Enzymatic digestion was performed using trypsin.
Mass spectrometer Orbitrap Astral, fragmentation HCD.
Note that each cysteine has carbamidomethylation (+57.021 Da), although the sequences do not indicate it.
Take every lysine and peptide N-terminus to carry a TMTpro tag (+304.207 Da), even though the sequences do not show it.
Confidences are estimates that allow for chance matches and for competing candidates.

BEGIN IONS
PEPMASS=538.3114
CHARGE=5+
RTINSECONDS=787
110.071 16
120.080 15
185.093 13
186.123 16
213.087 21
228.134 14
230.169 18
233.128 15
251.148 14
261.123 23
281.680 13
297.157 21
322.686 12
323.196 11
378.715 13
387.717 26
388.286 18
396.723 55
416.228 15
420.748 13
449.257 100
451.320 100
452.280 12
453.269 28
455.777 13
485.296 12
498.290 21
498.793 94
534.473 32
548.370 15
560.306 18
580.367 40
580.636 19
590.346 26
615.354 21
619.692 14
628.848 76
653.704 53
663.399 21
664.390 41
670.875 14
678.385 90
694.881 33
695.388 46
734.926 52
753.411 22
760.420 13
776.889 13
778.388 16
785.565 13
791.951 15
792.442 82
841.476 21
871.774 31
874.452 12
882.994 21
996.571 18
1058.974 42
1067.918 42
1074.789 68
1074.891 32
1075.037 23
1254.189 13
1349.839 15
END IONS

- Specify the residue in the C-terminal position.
  The residue is lysine (K).

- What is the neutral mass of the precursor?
  2686.521 Da, obtained as 5 × (m/z − 1.00728).

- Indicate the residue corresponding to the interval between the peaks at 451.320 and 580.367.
  Between the peaks lies a gap of 129.047, matching glutamate (E), for which the residue mass is 129.043.

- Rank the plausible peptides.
  GIDIHGVPYVINVTLPDEK
Probability: 0.99

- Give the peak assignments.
  110.071 imm H, 185.093 int(PD-CO), 213.087 int(PD), 228.134 int(IN), 233.128 int(PY-CO), 251.148 int(IH), 261.123 int(PY), 281.680 y2-H2O²⁺, 387.717 y4-H2O²⁺, 396.723 y4²⁺, 420.748 b5²⁺, 449.257 b6²⁺, 451.320 y1, 453.269 y5²⁺, 498.793 b7²⁺, 580.367 y2, 590.346 b3, 628.848 b9²⁺, 678.385 b10²⁺, 695.388 y3, 734.926 b11²⁺, 791.951 b12²⁺, 792.442 y4, 841.476 b13²⁺, 882.994 b14-H2O²⁺, 996.571 b7

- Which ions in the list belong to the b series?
  b3, b5, b6, b7, b9, b10, b11, b12 and b13.